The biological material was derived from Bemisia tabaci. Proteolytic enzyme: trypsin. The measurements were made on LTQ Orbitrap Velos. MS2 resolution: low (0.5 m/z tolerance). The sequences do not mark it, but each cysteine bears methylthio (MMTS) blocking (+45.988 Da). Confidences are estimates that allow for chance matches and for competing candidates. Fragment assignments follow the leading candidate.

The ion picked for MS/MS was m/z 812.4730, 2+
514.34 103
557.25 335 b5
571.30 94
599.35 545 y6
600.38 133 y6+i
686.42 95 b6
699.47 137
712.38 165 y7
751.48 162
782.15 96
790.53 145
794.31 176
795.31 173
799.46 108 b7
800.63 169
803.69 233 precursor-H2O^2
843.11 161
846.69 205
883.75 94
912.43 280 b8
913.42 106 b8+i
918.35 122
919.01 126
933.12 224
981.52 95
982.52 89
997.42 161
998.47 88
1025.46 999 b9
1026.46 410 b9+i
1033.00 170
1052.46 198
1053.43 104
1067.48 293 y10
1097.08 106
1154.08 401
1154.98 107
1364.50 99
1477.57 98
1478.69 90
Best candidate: RALTDELLLPNAGIK - 99%
Mass error: -2.5 ppm
Intensity explained: 48%
Bond coverage: 5 of 14
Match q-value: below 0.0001
Taxon: Bemisia tabaci
Residues the ladder does not order: R1-D5, P10-K15